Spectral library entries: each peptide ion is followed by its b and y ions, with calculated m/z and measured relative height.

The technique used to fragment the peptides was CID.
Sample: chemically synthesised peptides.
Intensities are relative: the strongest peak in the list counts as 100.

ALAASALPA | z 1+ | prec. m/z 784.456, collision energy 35
m/z 256.166: 3 = b3
m/z 300.192: 15 = y3
m/z 327.203: 5 = b4
m/z 371.229: 8 = y4
m/z 414.235: 6 = b5
m/z 458.261: 4 = y5
m/z 485.272: 100 = b6
m/z 529.298: 4 = y6
m/z 600.335: 4 = y7

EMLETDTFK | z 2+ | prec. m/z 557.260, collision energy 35
m/z 261.090: 5 = b2
m/z 294.181: 6 = y2
m/z 374.174: 3 = b3
m/z 395.229: 5 = y3
m/z 427.219: 40 = y7++
m/z 503.217: 2 = b4
m/z 510.256: 32 = y4
m/z 611.304: 100 = y5
m/z 740.346: 41 = y6
m/z 853.430: 20 = y7

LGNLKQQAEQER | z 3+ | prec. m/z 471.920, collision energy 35
m/z 171.113: 15 = b2
m/z 175.119: 4 = y1
m/z 281.135: 2 = y4++
m/z 285.156: 15 = b3
m/z 304.162: 7 = y2
m/z 316.654: 4 = y5++
m/z 327.700: 5 = b6++
m/z 380.683: 2 = y6++
m/z 391.730: 14 = b7++
m/z 398.240: 14 = b4
m/z 427.248: 12 = b8++
m/z 432.220: 31 = y3
m/z 444.712: 4 = y7++
m/z 491.769: 14 = b9++
m/z 508.760: 80 = y8++
m/z 526.335: 4 = b5
m/z 555.799: 3 = b10++
m/z 561.263: 59 = y4
m/z 565.302: 57 = y9++
m/z 620.320: 2 = b11++
m/z 622.323: 98 = y10++
m/z 632.300: 31 = y5
m/z 650.834: 100 = y11++
m/z 654.393: 7 = b6
m/z 760.358: 4 = y6
m/z 782.452: 3 = b7
m/z 853.489: 3 = b8
m/z 888.417: 3 = y7

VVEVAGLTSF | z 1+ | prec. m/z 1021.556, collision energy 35
m/z 328.187: 7 = b3
m/z 354.166: 6 = y3
m/z 427.255: 4 = b4
m/z 498.292: 16 = b5
m/z 524.271: 13 = y5
m/z 555.314: 14 = b6
m/z 595.309: 17 = y6
m/z 668.398: 100 = b7
m/z 694.377: 13 = y7
m/z 769.445: 71 = b8
m/z 823.420: 10 = y8
m/z 856.477: 100 = b9

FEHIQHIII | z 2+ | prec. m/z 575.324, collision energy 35
m/z 245.186: 14 = y2
m/z 277.118: 1 = b2
m/z 358.270: 2 = y3
m/z 396.693: 6 = b6++
m/z 414.177: 5 = b3
m/z 437.269: 21 = y7++
m/z 453.235: 41 = b7++
m/z 495.329: 26 = y4
m/z 501.790: 5 = y8++
m/z 509.777: 100 = b8++
m/z 527.261: 5 = b4
m/z 623.388: 3 = y5
m/z 655.320: 4 = b5
m/z 736.472: 4 = y6
m/z 792.379: 9 = b6
m/z 873.531: 4 = y7
m/z 905.463: 32 = b7
m/z 1018.547: 6 = b8

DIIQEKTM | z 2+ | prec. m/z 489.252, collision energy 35
m/z 150.058: 29 = y1
m/z 229.118: 43 = b2
m/z 251.106: 22 = y2
m/z 342.202: 25 = b3
m/z 364.203: 3 = b6++
m/z 375.197: 78 = y6++
m/z 379.201: 16 = y3
m/z 414.727: 40 = b7++
m/z 431.739: 17 = y7++
m/z 470.261: 100 = b4
m/z 508.244: 27 = y4
m/z 599.304: 32 = b5
m/z 636.302: 76 = y5
m/z 727.398: 24 = b6
m/z 749.386: 79 = y6
m/z 828.446: 70 = b7

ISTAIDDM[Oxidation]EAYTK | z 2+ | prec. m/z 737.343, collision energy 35
m/z 248.160: 10 = y2
m/z 302.171: 1 = b3
m/z 373.208: 13 = b4
m/z 411.224: 20 = y3
m/z 482.261: 9 = y4
m/z 486.292: 13 = b5
m/z 551.242: 9 = y9++
m/z 586.761: 2 = y10++
m/z 601.319: 5 = b6
m/z 611.304: 7 = y5
m/z 637.284: 41 = y11++
m/z 680.800: 7 = y12++
m/z 716.346: 5 = b7
m/z 758.339: 8 = y6
m/z 863.382: 3 = b8
m/z 873.366: 19 = y7
m/z 988.393: 100 = y8
m/z 992.424: 4 = b9
m/z 1063.461: 9 = b10
m/z 1101.477: 41 = y9
m/z 1172.514: 16 = y10
m/z 1226.525: 9 = b11
m/z 1273.562: 7 = y11
m/z 1327.572: 3 = b12
m/z 1360.594: 2 = y12

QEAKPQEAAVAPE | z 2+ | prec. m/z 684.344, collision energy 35
m/z 245.113: 52 = y2
m/z 316.150: 21 = y3
m/z 329.146: 2 = b3
m/z 415.219: 1 = y4
m/z 457.241: 2 = b4
m/z 477.238: 4 = b9++
m/z 486.256: 3 = y5
m/z 526.772: 17 = b10++
m/z 554.293: 3 = b5
m/z 557.293: 2 = y6
m/z 562.291: 26 = b11++
m/z 610.817: 15 = b12++
m/z 620.314: 6 = y12++
m/z 811.394: 2 = b7
m/z 882.432: 4 = b8
m/z 911.447: 5 = y9
m/z 953.469: 6 = b9
m/z 1039.542: 1 = y10
m/z 1052.537: 40 = b10
m/z 1110.579: 1 = y11
m/z 1123.574: 100 = b11

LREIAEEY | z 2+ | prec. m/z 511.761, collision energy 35
m/z 182.081: 38 = y1
m/z 270.192: 5 = b2
m/z 311.124: 14 = y2
m/z 356.703: 2 = b6++
m/z 399.235: 12 = b3
m/z 421.224: 20 = b7++
m/z 440.166: 7 = y3
m/z 583.356: 26 = b5
m/z 624.288: 1 = y5
m/z 712.399: 54 = b6
m/z 753.330: 3 = y6
m/z 841.441: 100 = b7

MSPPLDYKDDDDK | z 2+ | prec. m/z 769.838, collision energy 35
m/z 262.140: 3 = y2
m/z 377.167: 1 = y3
m/z 492.194: 3 = y4
m/z 607.221: 1 = y5
m/z 612.275: 1 = y10++
m/z 641.296: 2 = b6
m/z 660.801: 100 = y11++
m/z 704.317: 4 = y12++
m/z 898.379: 4 = y7
m/z 1013.406: 2 = y8
m/z 1047.482: 1 = b9
m/z 1162.509: 1 = b10
m/z 1223.543: 3 = y10
m/z 1277.535: 4 = b11
m/z 1320.595: 2 = y11

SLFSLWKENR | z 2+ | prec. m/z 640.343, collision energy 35
m/z 201.123: 5 = b2
m/z 289.162: 15 = y2
m/z 348.192: 6 = b3
m/z 366.693: 6 = y5++
m/z 418.204: 26 = y3
m/z 423.235: 7 = y6++
m/z 435.224: 6 = b4
m/z 466.751: 28 = y7++
m/z 496.266: 1 = b8++
m/z 540.285: 100 = y8++
m/z 546.299: 46 = y4
m/z 548.308: 6 = b5
m/z 553.287: 1 = b9++
m/z 596.827: 8 = y9++
m/z 732.379: 92 = y5
m/z 734.387: 8 = b6
m/z 845.463: 24 = y6
m/z 862.482: 2 = b7
m/z 932.495: 36 = y7
m/z 991.525: 12 = b8
m/z 1079.563: 20 = y8
m/z 1105.568: 3 = b9

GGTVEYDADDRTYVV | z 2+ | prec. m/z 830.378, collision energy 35
m/z 380.218: 2 = y3
m/z 444.209: 2 = b5
m/z 527.246: 1 = y9++
m/z 607.272: 3 = b6
m/z 637.367: 2 = y5
m/z 640.773: 4 = b12++
m/z 722.299: 28 = b7
m/z 722.833: 19 = y12++
m/z 752.394: 4 = y6
m/z 771.839: 100 = b14++
m/z 773.357: 3 = y13++
m/z 793.336: 3 = b8
m/z 867.421: 5 = y7
m/z 908.363: 2 = b9
m/z 938.458: 5 = y8
m/z 1023.390: 2 = b10
m/z 1053.485: 9 = y9
m/z 1179.491: 6 = b11
m/z 1216.548: 8 = y10
m/z 1280.539: 7 = b12
m/z 1345.591: 6 = y11
m/z 1443.602: 18 = b13
m/z 1444.659: 10 = y12